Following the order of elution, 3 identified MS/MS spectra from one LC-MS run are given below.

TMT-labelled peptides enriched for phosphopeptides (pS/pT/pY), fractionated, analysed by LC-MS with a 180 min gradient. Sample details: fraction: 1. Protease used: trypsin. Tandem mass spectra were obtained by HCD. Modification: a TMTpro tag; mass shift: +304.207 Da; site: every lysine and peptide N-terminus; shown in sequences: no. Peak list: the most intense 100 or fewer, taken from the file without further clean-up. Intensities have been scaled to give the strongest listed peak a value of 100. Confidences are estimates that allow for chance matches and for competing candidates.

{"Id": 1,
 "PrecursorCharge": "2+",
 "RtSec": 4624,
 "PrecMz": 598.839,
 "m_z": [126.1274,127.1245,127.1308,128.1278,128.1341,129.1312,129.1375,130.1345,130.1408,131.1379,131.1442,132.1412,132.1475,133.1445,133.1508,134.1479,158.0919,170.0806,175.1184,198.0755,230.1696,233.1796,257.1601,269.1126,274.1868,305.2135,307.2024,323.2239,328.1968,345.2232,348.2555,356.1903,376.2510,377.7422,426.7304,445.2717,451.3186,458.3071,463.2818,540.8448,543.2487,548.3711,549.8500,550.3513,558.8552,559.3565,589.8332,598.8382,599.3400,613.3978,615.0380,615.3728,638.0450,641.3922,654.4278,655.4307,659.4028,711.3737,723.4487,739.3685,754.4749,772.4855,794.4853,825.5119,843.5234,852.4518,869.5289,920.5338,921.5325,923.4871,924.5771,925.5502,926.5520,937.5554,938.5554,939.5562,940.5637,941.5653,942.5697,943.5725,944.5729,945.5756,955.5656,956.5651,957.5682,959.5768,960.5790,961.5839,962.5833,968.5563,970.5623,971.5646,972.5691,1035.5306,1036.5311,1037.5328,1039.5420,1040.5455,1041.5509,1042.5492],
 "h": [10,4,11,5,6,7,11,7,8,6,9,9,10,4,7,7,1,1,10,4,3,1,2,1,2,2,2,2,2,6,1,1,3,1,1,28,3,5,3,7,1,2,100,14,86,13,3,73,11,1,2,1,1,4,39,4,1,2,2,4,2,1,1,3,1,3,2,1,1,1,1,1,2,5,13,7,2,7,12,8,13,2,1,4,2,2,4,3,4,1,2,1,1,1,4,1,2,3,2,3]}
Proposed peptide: AS[Phospho]PVLAVR - 99%
Elemental formula: C44[13C]7H91N12[15N]2O16P
Monoisotopic mass: 1195.6651 Da
Cleavages seen: 6 of 7
Neutral mass: 1195.663 Da
Peaks accounted for: [(175.1184, "y1 +R"), (274.1868, "y2 +V"), (345.2232, "y3 +A"), (458.3071, "y4 +L"), (654.4278, "y6 +PV"), (376.2510, "b1 +A"), (543.2487, "b2 +S[Phospho]"), (739.3685, "b4 +PV"), (852.4518, "b5 +L"), (923.4871, "b6 +A"), (158.0919, "y1-NH3"), (257.1601, "y2-NH3"), (328.1968, "y3-NH3"), (723.4487, "y7-H3PO4"), (445.2717, "b2-H3PO4"), (641.3922, "b4-H3PO4"), (754.4749, "b5-H3PO4"), (825.5119, "b6-H3PO4"), (924.5771, "b7-H3PO4"), (348.2555, "a1"), (711.3737, "a4"), (549.8500, "prec-H3PO4++"), (589.8332, "prec-H2O++"), (598.8382, "prec++"), (305.2135, "cleaved tag"), (126.1274, "reporter ion"), (127.1245, "reporter ion"), (127.1308, "reporter ion"), (128.1278, "reporter ion"), (128.1341, "reporter ion"), (129.1312, "reporter ion"), (129.1375, "reporter ion"), (130.1345, "reporter ion"), (130.1408, "reporter ion"), (131.1379, "reporter ion"), (131.1442, "reporter ion"), (132.1412, "reporter ion"), (132.1475, "reporter ion"), (133.1445, "reporter ion"), (133.1508, "reporter ion"), (134.1479, "reporter ion"), (550.3513, "prec-H3PO4++ isotope"), (599.3400, "prec++ isotope"), (655.4307, "y6 isotope")]

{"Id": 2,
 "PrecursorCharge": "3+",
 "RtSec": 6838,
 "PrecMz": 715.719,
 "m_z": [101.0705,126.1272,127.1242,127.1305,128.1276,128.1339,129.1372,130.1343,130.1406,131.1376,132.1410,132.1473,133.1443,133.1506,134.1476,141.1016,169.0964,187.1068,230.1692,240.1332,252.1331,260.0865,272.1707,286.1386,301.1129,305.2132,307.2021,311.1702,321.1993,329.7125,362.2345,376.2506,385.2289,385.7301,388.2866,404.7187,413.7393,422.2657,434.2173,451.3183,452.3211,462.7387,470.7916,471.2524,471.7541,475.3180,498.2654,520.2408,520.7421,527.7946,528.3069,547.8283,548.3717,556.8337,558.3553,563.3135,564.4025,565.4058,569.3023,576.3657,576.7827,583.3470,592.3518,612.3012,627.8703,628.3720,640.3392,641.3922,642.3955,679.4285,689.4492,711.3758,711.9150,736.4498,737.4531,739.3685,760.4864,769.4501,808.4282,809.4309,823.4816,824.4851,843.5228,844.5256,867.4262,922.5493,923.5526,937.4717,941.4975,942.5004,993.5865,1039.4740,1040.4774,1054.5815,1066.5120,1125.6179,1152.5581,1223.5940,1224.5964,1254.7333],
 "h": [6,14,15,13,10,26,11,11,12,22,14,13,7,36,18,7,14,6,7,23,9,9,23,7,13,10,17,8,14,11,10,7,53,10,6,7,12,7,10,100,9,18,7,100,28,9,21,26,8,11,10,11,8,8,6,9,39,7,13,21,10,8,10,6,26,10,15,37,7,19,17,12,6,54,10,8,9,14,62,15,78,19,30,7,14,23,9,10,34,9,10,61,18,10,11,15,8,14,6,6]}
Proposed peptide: GPS[Phospho]LQGDLAVSGDIK - 98%
Elemental formula: C78[13C]14H156N19[15N]4O32P
Monoisotopic mass: 2144.1375 Da
Cleavages seen: 11 of 14
Neutral mass: 2144.135 Da
Peaks accounted for: [(451.3183, "y1 +K"), (564.4025, "y2 +I"), (679.4285, "y3 +D"), (736.4498, "y4 +G"), (823.4816, "y5 +S"), (922.5493, "y6 +V"), (993.5865, "y7 +A"), (362.2345, "b1 +G"), (739.3685, "b4 +PS[Phospho]L"), (867.4262, "b5 +Q"), (1039.4740, "b7 +GD"), (1152.5581, "b8 +L"), (1223.5940, "b9 +A"), (528.3069, "b3-H3PO4"), (641.3922, "b4-H3PO4"), (769.4501, "b5-H3PO4"), (941.4975, "b7-H3PO4"), (1054.5815, "b8-H3PO4"), (1125.6179, "b9-H3PO4"), (711.3758, "a4"), (260.0865, "internal-SGD"), (286.1386, "internal-GDL"), (301.1129, "internal-QGD"), (101.0705, "imm(Q)"), (305.2132, "cleaved tag"), (126.1272, "reporter ion"), (127.1242, "reporter ion"), (127.1305, "reporter ion"), (128.1276, "reporter ion"), (128.1339, "reporter ion"), (129.1372, "reporter ion"), (130.1343, "reporter ion"), (130.1406, "reporter ion"), (131.1376, "reporter ion"), (132.1410, "reporter ion"), (132.1473, "reporter ion"), (133.1443, "reporter ion"), (133.1506, "reporter ion"), (134.1476, "reporter ion"), (452.3211, "y1 isotope"), (565.4058, "y2 isotope"), (642.3955, "b4-H3PO4 isotope"), (737.4531, "y4 isotope"), (824.4851, "y5 isotope"), (923.5526, "y6 isotope"), (942.5004, "b7-H3PO4 isotope"), (1040.4774, "b7 isotope"), (1224.5964, "b9 isotope")]

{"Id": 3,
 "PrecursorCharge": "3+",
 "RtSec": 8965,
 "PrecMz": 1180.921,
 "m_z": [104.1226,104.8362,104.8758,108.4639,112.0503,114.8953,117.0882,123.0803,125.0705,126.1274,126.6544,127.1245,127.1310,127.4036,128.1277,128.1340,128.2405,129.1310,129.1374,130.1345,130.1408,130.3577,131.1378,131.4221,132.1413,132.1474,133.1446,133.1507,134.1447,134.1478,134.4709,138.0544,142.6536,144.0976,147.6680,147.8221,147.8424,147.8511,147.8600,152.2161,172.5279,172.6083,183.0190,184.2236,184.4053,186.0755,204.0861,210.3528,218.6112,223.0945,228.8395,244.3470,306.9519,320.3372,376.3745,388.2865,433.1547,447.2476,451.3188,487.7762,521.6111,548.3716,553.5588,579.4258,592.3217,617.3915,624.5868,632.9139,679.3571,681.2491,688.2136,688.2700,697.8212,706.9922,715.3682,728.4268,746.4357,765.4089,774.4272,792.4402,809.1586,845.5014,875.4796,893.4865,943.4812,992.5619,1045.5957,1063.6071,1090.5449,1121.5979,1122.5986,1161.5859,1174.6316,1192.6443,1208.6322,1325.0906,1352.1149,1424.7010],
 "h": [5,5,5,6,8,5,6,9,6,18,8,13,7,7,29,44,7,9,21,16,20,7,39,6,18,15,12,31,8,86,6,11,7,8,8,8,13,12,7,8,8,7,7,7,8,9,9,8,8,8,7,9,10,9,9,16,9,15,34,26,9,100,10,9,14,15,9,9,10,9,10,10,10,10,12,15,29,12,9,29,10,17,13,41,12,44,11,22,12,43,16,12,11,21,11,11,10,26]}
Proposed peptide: TGESLTVESTDLNDSAVNIEAFVES[Phospho]PK - 99%
Elemental formula: C137[13C]14H245N32[15N]4O58P
Monoisotopic mass: 3539.7417 Da
Cleavages seen: 14 of 26
Neutral mass: 3539.741 Da
Peaks accounted for: [(451.3188, "y1 +K"), (548.3716, "y2 +P"), (715.3682, "y3 +S[Phospho]"), (943.4812, "y5 +VE"), (1090.5449, "y6 +F"), (1161.5859, "y7 +A"), (592.3217, "b3 +TGE"), (679.3571, "b4 +S"), (792.4402, "b5 +L"), (893.4865, "b6 +T"), (992.5619, "b7 +V"), (1121.5979, "b8 +E"), (1208.6322, "b9 +S"), (1424.7010, "b11 +TD"), (617.3915, "y3-H3PO4"), (746.4357, "y4-H3PO4"), (845.5014, "y5-H3PO4"), (1063.6071, "y7-H3PO4"), (1192.6443, "y8-H3PO4"), (774.4272, "b5-H2O"), (875.4796, "b6-H2O"), (433.1547, "internal-ESTD"), (126.1274, "reporter ion"), (127.1245, "reporter ion"), (127.1310, "reporter ion"), (128.1277, "reporter ion"), (128.1340, "reporter ion"), (129.1310, "reporter ion"), (129.1374, "reporter ion"), (130.1345, "reporter ion"), (130.1408, "reporter ion"), (131.1378, "reporter ion"), (132.1413, "reporter ion"), (132.1474, "reporter ion"), (133.1446, "reporter ion"), (133.1507, "reporter ion"), (134.1447, "reporter ion"), (134.1478, "reporter ion"), (1122.5986, "b8 isotope")]